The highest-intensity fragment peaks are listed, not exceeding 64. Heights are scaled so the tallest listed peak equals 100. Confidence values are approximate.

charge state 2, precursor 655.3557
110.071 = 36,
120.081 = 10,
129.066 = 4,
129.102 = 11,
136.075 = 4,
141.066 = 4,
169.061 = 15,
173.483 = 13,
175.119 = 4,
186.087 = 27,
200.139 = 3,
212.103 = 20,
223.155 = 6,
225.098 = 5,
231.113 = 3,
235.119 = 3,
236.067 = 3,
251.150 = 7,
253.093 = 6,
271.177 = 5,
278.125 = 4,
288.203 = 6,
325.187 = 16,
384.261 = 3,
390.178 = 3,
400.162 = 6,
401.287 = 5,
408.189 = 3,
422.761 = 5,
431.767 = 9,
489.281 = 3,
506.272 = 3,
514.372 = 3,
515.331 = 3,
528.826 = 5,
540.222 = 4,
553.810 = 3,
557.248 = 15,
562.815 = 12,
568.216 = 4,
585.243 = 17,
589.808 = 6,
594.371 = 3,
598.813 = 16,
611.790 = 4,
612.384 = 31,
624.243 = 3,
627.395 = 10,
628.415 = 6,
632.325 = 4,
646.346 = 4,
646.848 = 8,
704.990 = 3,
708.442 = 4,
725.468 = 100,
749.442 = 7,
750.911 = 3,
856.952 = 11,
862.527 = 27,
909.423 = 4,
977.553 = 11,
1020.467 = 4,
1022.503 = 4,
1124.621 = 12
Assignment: GQFDHPNIIRL
ID confidence: confident, 99%
Alternatives: -
Modifications: none; Chemical formula: C59H92N18O16; Calculated mass: 1308.6939 Da; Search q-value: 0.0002; Residues the ladder does not order: G1-Q2
Fragment ions: immonium H 110.071, immonium F 120.081, b2-NH3 169.061, b2 186.087, int. PN 212.103, int. DH-CO 225.098, int. HP 235.119, int. DH 253.093, y2-NH3 271.177, y2 288.203, int. PNI 325.187, y3-NH3 384.261, int. FDH 400.162, y3 401.287, y7^2 431.767, y8^2 489.281, y4 514.372, y9-H2O^2 553.810, a5 557.248, y9^2 562.815, b5-NH3 568.216, b5 585.243, b10^2 589.808, int. PNIIR 594.371, y5 628.415, parent-H2O^2 646.346, parent-NH3^2 646.848, y6-NH3 708.442, y6 725.468, y7 862.527, b8 909.423, y8 977.553, b9 1022.503, y9 1124.621

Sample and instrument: The sample was obtained from Homo sapiens. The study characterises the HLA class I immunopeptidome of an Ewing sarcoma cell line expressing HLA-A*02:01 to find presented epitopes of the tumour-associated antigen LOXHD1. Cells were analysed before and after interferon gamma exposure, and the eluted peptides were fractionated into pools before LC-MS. The sample: run type: fraction series; strain: SK-N-MC expressing HLA-A*02:01; material: cells; health: Ewing sarcoma; treatment: interferon gamma; dose: 100 IU/mL; time: 24 h; extract: HLA class I peptides (bb7.2 immunoprecipitation); fraction: 4. Keep in mind that nobody digested this sample with a protease before measuring it. Note that the data were acquired on Orbitrap Fusion with HCD fragmentation.